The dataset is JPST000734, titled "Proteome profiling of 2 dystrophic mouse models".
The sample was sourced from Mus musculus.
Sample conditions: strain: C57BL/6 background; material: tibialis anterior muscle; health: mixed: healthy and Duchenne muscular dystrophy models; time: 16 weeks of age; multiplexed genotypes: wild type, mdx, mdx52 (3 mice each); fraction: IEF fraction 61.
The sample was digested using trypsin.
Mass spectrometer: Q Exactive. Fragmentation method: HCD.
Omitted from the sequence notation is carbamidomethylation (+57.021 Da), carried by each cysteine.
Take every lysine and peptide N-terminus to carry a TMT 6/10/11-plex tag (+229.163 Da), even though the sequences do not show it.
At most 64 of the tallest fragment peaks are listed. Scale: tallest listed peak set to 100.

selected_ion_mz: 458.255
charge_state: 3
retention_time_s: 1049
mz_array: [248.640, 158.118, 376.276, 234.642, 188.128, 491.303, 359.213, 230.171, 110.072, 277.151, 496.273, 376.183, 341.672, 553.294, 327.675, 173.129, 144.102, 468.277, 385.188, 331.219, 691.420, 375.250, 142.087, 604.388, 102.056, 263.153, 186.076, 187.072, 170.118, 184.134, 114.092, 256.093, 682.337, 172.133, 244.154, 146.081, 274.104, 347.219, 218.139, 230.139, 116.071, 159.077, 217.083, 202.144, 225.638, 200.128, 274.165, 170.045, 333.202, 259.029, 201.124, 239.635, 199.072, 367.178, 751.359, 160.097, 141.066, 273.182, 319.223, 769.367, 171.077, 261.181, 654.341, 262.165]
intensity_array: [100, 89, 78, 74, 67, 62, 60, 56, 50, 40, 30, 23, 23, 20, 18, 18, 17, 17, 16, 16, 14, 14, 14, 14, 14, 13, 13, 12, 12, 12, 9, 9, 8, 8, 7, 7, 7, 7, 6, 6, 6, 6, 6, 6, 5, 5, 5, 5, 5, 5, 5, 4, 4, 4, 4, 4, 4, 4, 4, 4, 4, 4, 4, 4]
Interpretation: EHGESLDK - almost certain
Modifications: only the fixed ones
Calculated monoisotopic mass: 1371.7400 Da
Intensity explained: 61%
Protein: Titin (Ttn, A2ASS6)
Measured neutral mass: 1371.743 Da
Fragment annotation: 248.640 = b2²⁺; 376.276 = y1; 491.303 = y2; 359.213 = b1; 230.171 = whole tag; 110.072 = imm. H; 277.151 = b3²⁺; 496.273 = b2; 376.183 = b5-H2O²⁺; 341.672 = b4²⁺; 553.294 = b3; 173.129 = internal-SL-CO; 468.277 = a2; 385.188 = b5²⁺; 331.219 = a1; 691.420 = y4; 604.388 = y3; 102.056 = imm. E; 187.072 = internal-GE; 256.093 = internal-GES-H2O; 682.337 = b4; 274.104 = internal-GES; 159.077 = internal-GE-CO; 217.083 = internal-ES; 201.124 = internal-SL; 239.635 = b2-H2O²⁺; 199.072 = internal-ES-H2O; 751.359 = b5-H2O; 769.367 = b5; 654.341 = a4